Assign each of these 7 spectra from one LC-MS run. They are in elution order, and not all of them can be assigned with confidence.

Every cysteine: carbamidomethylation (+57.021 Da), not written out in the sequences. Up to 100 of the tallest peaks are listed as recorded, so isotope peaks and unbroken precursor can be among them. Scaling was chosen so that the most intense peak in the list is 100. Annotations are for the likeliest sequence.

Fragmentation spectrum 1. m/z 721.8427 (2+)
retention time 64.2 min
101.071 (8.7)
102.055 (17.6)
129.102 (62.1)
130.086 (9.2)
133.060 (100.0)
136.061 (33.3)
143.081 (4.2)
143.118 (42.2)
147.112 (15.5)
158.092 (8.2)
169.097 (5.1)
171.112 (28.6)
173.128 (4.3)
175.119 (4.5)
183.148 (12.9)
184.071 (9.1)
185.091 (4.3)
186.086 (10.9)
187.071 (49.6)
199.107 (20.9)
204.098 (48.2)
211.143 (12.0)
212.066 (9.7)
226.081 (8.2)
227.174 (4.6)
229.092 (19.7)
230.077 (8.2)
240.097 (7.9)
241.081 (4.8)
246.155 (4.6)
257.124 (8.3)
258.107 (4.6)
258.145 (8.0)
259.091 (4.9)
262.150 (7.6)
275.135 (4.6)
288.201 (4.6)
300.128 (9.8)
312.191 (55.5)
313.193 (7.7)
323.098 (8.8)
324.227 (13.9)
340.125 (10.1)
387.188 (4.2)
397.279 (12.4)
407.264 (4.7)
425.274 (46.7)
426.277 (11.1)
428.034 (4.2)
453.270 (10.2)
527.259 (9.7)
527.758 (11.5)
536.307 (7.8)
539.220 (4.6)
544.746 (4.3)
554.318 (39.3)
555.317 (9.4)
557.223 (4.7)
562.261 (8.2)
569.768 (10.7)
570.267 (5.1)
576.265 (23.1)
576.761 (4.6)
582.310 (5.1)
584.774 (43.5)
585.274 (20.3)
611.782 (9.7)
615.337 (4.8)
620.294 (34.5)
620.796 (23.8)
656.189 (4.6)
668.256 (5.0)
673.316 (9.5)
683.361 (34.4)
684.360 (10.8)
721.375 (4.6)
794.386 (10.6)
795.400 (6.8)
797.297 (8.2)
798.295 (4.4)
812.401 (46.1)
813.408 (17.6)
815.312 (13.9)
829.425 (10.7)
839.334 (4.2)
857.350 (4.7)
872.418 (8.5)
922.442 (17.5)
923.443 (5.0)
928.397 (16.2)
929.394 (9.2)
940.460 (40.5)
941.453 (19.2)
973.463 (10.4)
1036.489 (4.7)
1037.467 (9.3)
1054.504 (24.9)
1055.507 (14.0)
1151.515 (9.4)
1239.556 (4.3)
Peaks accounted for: 133.060 -> y1 +N, 204.098 -> y2 +A, 275.135 -> y3 +A, 199.107 -> b2 +TP, 312.191 -> b3 +I, 425.274 -> b4 +I, 554.318 -> b5 +E, 683.361 -> b6 +E, 812.401 -> b7 +E, 940.460 -> b8 +Q, 1054.504 -> b9 +N, 186.086 -> y2-H2O, 187.071 -> y2-NH3, 257.124 -> y3-H2O, 258.107 -> y3-NH3, 407.264 -> b4-H2O, 536.307 -> b5-H2O, 794.386 -> b7-H2O, 922.442 -> b8-H2O, 1036.489 -> b9-H2O, 1037.467 -> b9-NH3, 1151.515 -> b10-NH3, 171.112 -> a2, 397.279 -> a4, 143.081 -> int(AA), 183.148 -> int(PI-CO), 211.143 -> int(PI), 227.174 -> int(II), 229.092 -> int(NN), 241.081 -> int(EE-H2O), 259.091 -> int(EE), 300.128 -> int(NNA), 324.227 -> int(PII), 453.270 -> int(PIIE), 582.310 -> int(PIIEE), 101.071 -> imm Q, 102.055 -> imm E, 313.193 -> b3 13C, 426.277 -> b4 13C, 555.317 -> b5 13C, 684.360 -> b6 13C, 813.408 -> b7 13C, 923.443 -> b8-H2O 13C, 1055.507 -> b9 13C
Top candidate: TPIIEEEQNNAAN
Confidence: secure
Error: +1.6 ppm | Explained intensity: 56%

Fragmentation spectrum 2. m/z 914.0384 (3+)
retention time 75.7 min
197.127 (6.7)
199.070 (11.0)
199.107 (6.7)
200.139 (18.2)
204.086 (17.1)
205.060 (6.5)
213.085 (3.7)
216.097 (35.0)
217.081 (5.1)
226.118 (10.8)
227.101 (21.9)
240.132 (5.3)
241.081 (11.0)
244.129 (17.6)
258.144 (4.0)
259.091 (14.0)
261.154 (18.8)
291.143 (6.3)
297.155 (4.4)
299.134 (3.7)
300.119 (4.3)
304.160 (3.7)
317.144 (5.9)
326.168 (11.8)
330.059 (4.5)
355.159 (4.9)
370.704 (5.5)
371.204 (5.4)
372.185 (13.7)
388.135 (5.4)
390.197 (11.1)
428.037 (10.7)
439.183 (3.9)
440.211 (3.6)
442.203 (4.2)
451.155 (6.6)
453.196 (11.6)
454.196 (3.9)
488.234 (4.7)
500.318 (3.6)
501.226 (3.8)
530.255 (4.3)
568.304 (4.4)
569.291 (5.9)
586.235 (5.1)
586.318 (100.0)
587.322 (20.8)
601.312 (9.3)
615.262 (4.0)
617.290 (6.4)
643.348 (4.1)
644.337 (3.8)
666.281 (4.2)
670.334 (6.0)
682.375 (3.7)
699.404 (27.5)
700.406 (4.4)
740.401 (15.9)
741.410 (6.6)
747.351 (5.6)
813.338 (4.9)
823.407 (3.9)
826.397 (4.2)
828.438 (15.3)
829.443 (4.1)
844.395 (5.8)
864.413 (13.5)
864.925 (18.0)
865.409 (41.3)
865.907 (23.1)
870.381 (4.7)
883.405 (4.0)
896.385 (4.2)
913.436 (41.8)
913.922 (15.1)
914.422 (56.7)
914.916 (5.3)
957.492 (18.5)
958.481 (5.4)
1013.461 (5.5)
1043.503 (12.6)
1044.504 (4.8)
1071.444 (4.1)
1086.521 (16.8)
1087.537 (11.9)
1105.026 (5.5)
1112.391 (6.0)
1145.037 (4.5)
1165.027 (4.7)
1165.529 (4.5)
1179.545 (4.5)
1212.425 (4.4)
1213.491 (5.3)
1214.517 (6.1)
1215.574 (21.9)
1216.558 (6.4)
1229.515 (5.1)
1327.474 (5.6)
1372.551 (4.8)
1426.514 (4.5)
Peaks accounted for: 261.154 -> y2 +NK, 390.197 -> y3 +E, 586.318 -> y5 +PV, 699.404 -> y6 +L, 828.438 -> y7 +E, 957.492 -> y8 +E, 1086.521 -> y9 +E, 1215.574 -> y10 +E, 216.097 -> b2 +SQ, 317.144 -> b3 +T, 244.129 -> y2-NH3, 372.185 -> y3-H2O, 568.304 -> y5-H2O, 569.291 -> y5-NH3, 682.375 -> y6-NH3, 1213.491 -> y21-H3PO4^2+, 199.070 -> b2-NH3, 299.134 -> b3-H2O, 300.119 -> b3-NH3, 501.226 -> b5-H3PO4, 1212.425 -> b11-H3PO4, 1327.474 -> b12-H3PO4, 1426.514 -> b13-H3PO4, 326.168 -> int(PVE), 388.135 -> int(EEE), 440.211 -> int(PVEN), 587.322 -> y5 13C, 700.406 -> y6 13C, 829.443 -> y7 13C
Top candidate: SQTT(ph)TGRDS(ph)DTDVEEEELPVENK picked at isotope +1
Confidence: outside chance
Not ruled out: SQTTT(ph)GRDS(ph)DTDVEEEELPVENK picked at isotope +1, outside chance; SQTTTGRDS(ph)DT(ph)DVEEEELPVENK picked at isotope +1, outside chance; SQTT(ph)TGRDSDT(ph)DVEEEELPVENK picked at isotope +1, outside chance
These differ only in where the modification sits.

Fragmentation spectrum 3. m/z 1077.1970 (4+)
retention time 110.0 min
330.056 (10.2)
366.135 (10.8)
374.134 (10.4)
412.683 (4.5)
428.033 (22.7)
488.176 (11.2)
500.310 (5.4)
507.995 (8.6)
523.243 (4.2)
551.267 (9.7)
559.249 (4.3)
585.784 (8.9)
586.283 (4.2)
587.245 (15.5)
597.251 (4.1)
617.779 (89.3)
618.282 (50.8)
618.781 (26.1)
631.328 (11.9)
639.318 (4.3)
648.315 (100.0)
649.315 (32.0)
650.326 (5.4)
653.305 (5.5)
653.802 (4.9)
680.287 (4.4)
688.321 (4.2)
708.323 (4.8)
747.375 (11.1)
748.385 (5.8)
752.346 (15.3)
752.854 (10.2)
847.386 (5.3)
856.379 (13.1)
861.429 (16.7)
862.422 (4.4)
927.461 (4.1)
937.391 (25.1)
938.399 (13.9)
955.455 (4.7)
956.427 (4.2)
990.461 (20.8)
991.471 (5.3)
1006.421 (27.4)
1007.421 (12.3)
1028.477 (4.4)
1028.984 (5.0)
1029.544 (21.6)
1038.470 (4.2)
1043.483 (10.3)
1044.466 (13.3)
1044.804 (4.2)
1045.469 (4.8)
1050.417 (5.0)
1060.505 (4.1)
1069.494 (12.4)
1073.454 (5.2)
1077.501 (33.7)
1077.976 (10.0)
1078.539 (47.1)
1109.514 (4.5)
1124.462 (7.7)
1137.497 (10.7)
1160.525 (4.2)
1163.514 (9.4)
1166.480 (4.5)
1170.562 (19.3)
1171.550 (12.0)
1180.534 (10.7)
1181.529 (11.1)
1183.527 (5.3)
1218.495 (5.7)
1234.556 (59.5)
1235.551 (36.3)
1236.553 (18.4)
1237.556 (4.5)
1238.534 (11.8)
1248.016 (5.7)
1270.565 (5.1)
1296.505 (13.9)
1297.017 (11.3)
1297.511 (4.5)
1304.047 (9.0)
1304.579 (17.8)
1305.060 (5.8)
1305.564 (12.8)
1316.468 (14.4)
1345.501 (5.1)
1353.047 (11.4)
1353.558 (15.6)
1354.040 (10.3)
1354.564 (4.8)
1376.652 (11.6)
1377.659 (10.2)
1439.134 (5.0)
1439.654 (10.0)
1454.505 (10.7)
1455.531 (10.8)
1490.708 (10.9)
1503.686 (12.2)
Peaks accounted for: 551.267 -> y5, 648.315 -> y6 +P, 747.375 -> y7 +V, 861.429 -> y8 +N, 990.461 -> y9 +E, 1137.497 -> y10 +M(ox), 1234.556 -> y11 +P, 617.779 -> y11^2+, 1305.564 -> y12 +A, 653.305 -> y12^2+, 1503.686 -> y14 +PT, 752.346 -> y14^2+, 708.323 -> b6, 937.391 -> b9 +GGD, 1316.468 -> b12 +S(ph)PD, 1345.501 -> b23^2+, 585.784 -> y11-CH4SO^2+, 1006.421 -> b10-H3PO4, 1218.495 -> b12-H3PO4, 1296.505 -> b23-H3PO4^2+, 1353.047 -> b24-H3PO4^2+, 374.134 -> int(PM(ox)E), 488.176 -> int(PM(ox)EN), 587.245 -> int(PM(ox)ENV), 586.283 -> y11-CH4SO^2+ 13C, 618.282 -> y11^2+ 13C, 618.781 -> y11^2+ 13C2, 649.315 -> y6 13C, 653.802 -> y12^2+ 13C, 748.385 -> y7 13C, 752.854 -> y14^2+ 13C, 938.399 -> b9 13C, 991.471 -> y9 13C, 1007.421 -> b10-H3PO4 13C, 1235.551 -> y11 13C, 1236.553 -> y11 13C2, 1237.556 -> y11 13C3, 1297.017 -> b23-H3PO4^2+ 13C, 1297.511 -> b23-H3PO4^2+ 13C2, 1353.558 -> b24-H3PO4^2+ 13C
Top candidate: SVYSDRGGDS(ph)PDSS(ph)PEEQKS(ph)VIEIPTAPM(ox)ENVPSTESK
Confidence: uncertain
Not ruled out: SVYSDRGGDS(ph)PDS(ph)S(ph)PEEQKSVIEIPTAPM(ox)ENVPSTESK, outside chance; SVYSDRGGDS(ph)PDS(ph)SPEEQKS(ph)VIEIPTAPM(ox)ENVPSTESK, outside chance
These differ only in where the modification sits.

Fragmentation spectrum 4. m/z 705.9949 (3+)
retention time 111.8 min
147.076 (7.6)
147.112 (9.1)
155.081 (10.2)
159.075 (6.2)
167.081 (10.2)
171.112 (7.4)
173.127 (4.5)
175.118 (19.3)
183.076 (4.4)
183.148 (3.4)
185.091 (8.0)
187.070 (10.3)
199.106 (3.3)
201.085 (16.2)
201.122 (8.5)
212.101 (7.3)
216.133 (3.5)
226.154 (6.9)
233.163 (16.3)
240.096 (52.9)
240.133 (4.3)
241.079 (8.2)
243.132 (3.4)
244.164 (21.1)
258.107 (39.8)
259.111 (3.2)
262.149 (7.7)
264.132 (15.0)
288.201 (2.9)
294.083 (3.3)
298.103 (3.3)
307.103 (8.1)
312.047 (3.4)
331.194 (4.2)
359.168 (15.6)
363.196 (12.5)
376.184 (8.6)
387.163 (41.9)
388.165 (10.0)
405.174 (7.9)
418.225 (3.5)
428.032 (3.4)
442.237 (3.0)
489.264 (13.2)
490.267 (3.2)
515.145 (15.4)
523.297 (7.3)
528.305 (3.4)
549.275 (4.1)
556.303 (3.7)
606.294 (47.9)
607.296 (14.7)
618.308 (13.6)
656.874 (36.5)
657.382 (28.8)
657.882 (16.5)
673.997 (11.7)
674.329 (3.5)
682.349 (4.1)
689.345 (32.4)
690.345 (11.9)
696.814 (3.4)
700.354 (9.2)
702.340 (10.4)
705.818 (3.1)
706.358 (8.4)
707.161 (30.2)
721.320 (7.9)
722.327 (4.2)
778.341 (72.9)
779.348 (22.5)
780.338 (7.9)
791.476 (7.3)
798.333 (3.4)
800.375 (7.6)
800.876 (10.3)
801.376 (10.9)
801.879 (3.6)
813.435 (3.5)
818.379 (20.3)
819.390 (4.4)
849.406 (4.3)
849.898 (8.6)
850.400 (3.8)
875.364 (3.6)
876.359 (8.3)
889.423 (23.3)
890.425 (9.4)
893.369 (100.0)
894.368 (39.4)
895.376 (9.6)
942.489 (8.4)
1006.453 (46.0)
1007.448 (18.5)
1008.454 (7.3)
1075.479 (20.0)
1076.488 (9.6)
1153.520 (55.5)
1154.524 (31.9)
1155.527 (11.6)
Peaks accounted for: 147.112 -> y1 +K, 244.164 -> y2 +P, 331.194 -> y3 +S, 418.225 -> y4 +S, 489.264 -> y5 +A, 618.308 -> y6 +E, 689.345 -> y7 +A, 818.379 -> y8 +E, 889.423 -> y9 +A, 1075.479 -> y11 +GE, 798.333 -> b8, 226.154 -> y2-H2O, 800.375 -> y8-H2O, 556.303 -> b6-H3PO4, 700.354 -> b8-H3PO4, 813.435 -> b9-H3PO4, 942.489 -> b10-H3PO4, 490.267 -> y5 13C, 690.345 -> y7 13C, 801.376 -> y8-H2O 13C, 890.425 -> y9 13C, 1076.488 -> y11 13C
Top candidate: S(ph)SKASLGSLEGEAEAEASSPK picked at isotope +1
Confidence: favoured
Not ruled out: SSKAS(ph)LGSLEGEAEAEASSPK picked at isotope +1, outside chance; SSKASLGS(ph)LEGEAEAEASSPK picked at isotope +1, outside chance
These differ only in where the modification sits.
From protein: AHNAK nucleoprotein (AHNAK, A0A5F7ZZ82) | Location: 5767-5787

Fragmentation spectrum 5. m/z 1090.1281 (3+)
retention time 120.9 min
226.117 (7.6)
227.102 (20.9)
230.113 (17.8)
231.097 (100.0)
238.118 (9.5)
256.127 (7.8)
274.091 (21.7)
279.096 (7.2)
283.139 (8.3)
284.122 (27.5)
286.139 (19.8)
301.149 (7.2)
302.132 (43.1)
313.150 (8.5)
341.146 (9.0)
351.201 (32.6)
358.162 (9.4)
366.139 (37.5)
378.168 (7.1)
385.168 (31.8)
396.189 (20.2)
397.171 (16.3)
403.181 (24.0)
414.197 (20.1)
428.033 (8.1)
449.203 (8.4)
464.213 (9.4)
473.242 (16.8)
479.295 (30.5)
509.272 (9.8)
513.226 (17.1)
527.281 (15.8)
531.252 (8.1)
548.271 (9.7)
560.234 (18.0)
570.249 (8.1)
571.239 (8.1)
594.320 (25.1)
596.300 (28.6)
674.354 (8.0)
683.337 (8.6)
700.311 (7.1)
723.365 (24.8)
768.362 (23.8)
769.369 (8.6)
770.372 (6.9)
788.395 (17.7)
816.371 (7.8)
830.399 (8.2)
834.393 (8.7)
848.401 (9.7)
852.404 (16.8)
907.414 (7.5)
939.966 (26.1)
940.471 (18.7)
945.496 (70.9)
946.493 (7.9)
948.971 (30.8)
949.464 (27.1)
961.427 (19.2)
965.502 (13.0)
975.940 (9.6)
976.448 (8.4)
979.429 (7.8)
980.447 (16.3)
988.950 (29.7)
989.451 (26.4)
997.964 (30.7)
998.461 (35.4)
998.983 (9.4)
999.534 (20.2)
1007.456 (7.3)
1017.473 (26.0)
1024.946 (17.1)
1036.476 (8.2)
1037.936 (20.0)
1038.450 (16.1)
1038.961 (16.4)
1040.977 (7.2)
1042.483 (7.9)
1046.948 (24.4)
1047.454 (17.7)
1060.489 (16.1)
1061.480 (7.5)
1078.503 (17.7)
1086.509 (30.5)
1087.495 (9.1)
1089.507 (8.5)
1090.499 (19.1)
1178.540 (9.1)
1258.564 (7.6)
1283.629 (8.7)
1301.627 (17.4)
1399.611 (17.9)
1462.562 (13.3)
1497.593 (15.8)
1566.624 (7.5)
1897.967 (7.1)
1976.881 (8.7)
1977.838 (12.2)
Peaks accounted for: 351.201 -> y3 +GFK, 479.295 -> y4 +K, 594.320 -> y5 +D, 723.365 -> y6 +E, 852.404 -> y7 +E, 965.502 -> y8 +L, 1497.593 -> y12, 231.097 -> b2 +TE, 302.132 -> b3 +A, 403.181 -> b4 +T, 816.371 -> b8, 979.429 -> b9 +Y, 1078.503 -> b10 +V, 834.393 -> y7-H2O, 1399.611 -> y12-H3PO4, 700.311 -> y12-H3PO4^2+, 1566.624 -> y13-H3PO4, 1046.948 -> y19-H3PO4^2+, 284.122 -> b3-H2O, 385.168 -> b4-H2O, 513.226 -> b5-H2O, 570.249 -> b6-H2O, 571.239 -> b6-NH3, 683.337 -> b7-H2O, 961.427 -> b9-H2O, 1060.489 -> b10-H2O, 230.113 -> int(AGT), 238.118 -> int(PSA-H2O), 256.127 -> int(PSA), 283.139 -> int(ATQ-H2O), 286.139 -> int(GLD), 301.149 -> int(ATQ), 313.150 -> int(PSAG), 414.197 -> int(QGLD), 449.203 -> int(GLDY), 527.281 -> int(PSAGTI), 1047.454 -> y19-H3PO4^2+ 13C
Top candidate: TEATQGLDYVPSAGTIS(ph)PTS(ph)S(ph)LEEDKGFK
Confidence: outside chance
Not ruled out: TEATQGLDYVPSAGTIS(ph)PT(ph)S(ph)SLEEDKGFK, outside chance; TEATQGLDYVPSAGTIS(ph)PT(ph)SS(ph)LEEDKGFK, outside chance
These differ only in where the modification sits.

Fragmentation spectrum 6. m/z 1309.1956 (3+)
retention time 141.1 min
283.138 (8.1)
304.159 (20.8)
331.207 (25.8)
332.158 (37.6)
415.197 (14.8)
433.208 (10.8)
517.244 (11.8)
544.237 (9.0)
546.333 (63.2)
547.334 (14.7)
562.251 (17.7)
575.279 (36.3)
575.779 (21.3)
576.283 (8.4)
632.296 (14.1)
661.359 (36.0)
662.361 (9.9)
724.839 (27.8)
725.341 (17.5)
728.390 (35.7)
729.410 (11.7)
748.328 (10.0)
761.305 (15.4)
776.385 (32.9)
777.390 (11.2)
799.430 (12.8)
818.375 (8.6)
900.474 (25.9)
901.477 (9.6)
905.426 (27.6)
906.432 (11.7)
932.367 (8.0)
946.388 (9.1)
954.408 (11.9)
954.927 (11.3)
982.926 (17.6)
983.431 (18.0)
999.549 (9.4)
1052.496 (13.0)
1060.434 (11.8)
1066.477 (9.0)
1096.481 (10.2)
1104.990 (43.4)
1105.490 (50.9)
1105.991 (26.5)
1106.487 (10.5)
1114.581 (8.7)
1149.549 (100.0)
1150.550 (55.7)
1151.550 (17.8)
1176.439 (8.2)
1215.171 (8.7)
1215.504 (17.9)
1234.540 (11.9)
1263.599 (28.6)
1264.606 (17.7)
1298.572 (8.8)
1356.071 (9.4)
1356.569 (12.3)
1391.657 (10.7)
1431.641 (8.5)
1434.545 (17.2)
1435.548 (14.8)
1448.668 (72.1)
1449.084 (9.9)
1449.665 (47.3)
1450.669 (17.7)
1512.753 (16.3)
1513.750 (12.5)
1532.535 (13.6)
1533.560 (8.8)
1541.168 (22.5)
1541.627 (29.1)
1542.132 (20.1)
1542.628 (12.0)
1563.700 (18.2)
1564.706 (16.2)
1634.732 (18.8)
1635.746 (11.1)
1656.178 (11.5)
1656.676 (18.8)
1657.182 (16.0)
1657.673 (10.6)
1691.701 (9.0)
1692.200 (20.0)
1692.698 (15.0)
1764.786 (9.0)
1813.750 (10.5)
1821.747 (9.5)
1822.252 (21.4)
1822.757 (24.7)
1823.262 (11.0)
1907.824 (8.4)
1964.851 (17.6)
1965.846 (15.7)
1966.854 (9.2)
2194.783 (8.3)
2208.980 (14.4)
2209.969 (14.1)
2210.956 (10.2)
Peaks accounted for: 331.207 -> y3 +GVR, 546.333 -> y5 +SK, 661.359 -> y6 +D, 776.385 -> y7 +D, 905.426 -> y8 +E, 1052.496 -> y9 +F, 1149.549 -> y10 +P, 575.279 -> y10^2+, 1263.599 -> y11 +N, 632.296 -> y11^2+, 1391.657 -> y13 +GA, 1448.668 -> y14 +G, 724.839 -> y14^2+, 1563.700 -> y15 +N(deam), 1634.732 -> y16 +A, 283.138 -> b3 +GQP, 1431.641 -> y14-NH3, 1656.178 -> y32-H3PO4^2+, 1691.701 -> y33-H3PO4^2+, 1821.747 -> y35-H3PO4^2+, 332.158 -> int(PYA), 433.208 -> int(PYAT), 562.251 -> int(PYATE), 748.328 -> int(PYATEW), 547.334 -> y5 13C, 575.779 -> y10^2+ 13C, 576.283 -> y10^2+ 13C2, 662.361 -> y6 13C, 725.341 -> y14^2+ 13C, 777.390 -> y7 13C, 906.432 -> y8 13C, 1150.550 -> y10 13C, 1151.550 -> y10 13C2, 1264.606 -> y11 13C, 1449.665 -> y14 13C, 1450.669 -> y14 13C2, 1564.706 -> y15 13C, 1635.746 -> y16 13C, 1656.676 -> y32-H3PO4^2+ 13C, 1657.182 -> y32-H3PO4^2+ 13C2, 1657.673 -> y32-H3PO4^2+ 13C3, 1692.200 -> y33-H3PO4^2+ 13C, 1692.698 -> y33-H3PO4^2+ 13C2, 1822.252 -> y35-H3PO4^2+ 13C, 1822.757 -> y35-H3PO4^2+ 13C2, 1823.262 -> y35-H3PO4^2+ 13C3
Top candidate: GQPYATEWSDDESGNPFGGS(ph)EAN(deam)GGANPFEDDSKGVR
Confidence: probable
Error: -0.3 ppm | Explained intensity: 57% | From protein: Protein kinase C and casein kinase substrate in neurons protein 1 (PACSIN1, G7MRS0) | Location: 353-389

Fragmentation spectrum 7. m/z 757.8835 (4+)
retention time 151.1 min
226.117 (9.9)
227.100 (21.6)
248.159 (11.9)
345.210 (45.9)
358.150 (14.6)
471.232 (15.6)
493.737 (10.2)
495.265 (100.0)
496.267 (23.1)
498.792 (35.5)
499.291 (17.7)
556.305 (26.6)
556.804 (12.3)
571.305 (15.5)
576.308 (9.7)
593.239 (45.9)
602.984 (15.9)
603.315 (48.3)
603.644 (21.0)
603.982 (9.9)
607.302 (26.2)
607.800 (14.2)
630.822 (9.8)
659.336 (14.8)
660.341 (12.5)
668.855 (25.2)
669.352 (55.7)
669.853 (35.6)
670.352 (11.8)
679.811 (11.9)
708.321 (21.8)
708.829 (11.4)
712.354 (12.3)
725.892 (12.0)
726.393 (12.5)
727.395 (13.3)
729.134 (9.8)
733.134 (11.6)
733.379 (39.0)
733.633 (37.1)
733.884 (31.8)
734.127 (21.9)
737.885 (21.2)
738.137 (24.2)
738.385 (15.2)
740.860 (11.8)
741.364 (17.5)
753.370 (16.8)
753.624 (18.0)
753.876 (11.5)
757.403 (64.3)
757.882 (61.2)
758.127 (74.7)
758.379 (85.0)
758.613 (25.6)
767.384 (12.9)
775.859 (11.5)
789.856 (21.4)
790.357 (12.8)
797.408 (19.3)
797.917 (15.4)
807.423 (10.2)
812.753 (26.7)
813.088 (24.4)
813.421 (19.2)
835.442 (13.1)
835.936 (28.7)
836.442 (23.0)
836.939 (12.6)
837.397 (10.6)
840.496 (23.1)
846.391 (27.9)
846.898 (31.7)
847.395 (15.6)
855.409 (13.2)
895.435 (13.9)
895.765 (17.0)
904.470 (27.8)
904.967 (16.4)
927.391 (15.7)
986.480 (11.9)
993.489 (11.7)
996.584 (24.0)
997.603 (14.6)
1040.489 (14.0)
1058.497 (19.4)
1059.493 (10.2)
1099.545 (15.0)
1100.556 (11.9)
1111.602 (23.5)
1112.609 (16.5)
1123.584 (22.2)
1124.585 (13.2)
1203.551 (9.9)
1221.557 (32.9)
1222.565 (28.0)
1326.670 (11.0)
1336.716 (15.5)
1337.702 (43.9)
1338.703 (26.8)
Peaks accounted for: 248.159 -> y2 +TK, 345.210 -> y3 +P, 571.305 -> y5 +PE, 727.395 -> y6 +R, 840.496 -> y7 +L, 996.584 -> y9 +GV, 498.792 -> y9^2+, 1111.602 -> y10 +N(deam), 556.305 -> y10^2+, 1337.702 -> y12 +PE, 669.352 -> y12^2+, 725.892 -> y13^2+ +L, 807.423 -> y14^2+ +Y, 835.936 -> y15^2+ +G, 904.470 -> y16^2+ +H, 603.315 -> y16^3+, 812.753 -> y22^3+, 593.239 -> b5, 1058.497 -> b10, 1221.557 -> b11 +Y, 679.811 -> b12^2+ +H, 708.321 -> b13^2+ +G, 789.856 -> b14^2+ +Y, 846.391 -> b15^2+ +L, 895.435 -> b24^3+, 495.265 -> b5-H3PO4, 927.391 -> b9-H2O, 1040.489 -> b10-H2O, 1123.584 -> b11-H3PO4, 1203.551 -> b11-H2O, 630.822 -> b12-H3PO4^2+, 659.336 -> b13-H3PO4^2+, 740.860 -> b14-H3PO4^2+, 797.408 -> b15-H3PO4^2+, 837.397 -> b15-H2O^2+, 733.379 -> precursor-H3PO4^4+, 753.370 -> precursor-H2O^4+, 753.624 -> precursor-NH3^4+, 227.100 -> int(PE), 358.150 -> int(YHG), 471.232 -> int(LYHG), 496.267 -> b5-H3PO4 13C, 499.291 -> y9^2+ 13C, 556.804 -> y10^2+ 13C, 603.644 -> y16^3+ 13C, 603.982 -> y16^3+ 13C2, 669.853 -> y12^2+ 13C, 670.352 -> y12^2+ 13C2, 708.829 -> b13^2+ 13C, 726.393 -> y13^2+ 13C, 733.633 -> precursor-H3PO4^4+ 13C, 733.884 -> precursor-H3PO4^4+ 13C2, 741.364 -> b14-H3PO4^2+ 13C, 753.876 -> precursor-NH3^4+ 13C, 790.357 -> b14^2+ 13C, 813.088 -> y22^3+ 13C, 813.421 -> y22^3+ 13C2, 836.442 -> y15^2+ 13C, 836.939 -> y15^2+ 13C2, 846.898 -> b15^2+ 13C, 847.395 -> b15^2+ 13C2, 895.765 -> b24^3+ 13C, 904.967 -> y16^2+ 13C, 1059.493 -> b10 13C, 1112.609 -> y10 13C, 1124.585 -> b11-H3PO4 13C, 1222.565 -> b11 13C, 1338.703 -> y12 13C
Top candidate: SPART(ph)PPASLYHGYLPEN(deam)GVLRPEPTK
Confidence: probable
Error: +6.4 ppm | Explained intensity: 69%

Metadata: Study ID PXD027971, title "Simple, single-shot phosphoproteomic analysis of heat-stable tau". The study covers Macaca mulatta and Rattus norvegicus. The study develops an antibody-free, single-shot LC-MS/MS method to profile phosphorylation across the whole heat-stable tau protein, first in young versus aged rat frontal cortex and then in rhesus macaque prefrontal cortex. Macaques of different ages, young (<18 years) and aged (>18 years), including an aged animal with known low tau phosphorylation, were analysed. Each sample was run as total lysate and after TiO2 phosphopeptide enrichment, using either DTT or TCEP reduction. Experimental condition: material: dorsolateral prefrontal cortex; time: 15.5 years of age; age group: young; extract: heat-stable fraction, TiO2 phosphopeptide enrichment. The proteins underwent trypsin digestion. MS instrument: Q Exactive.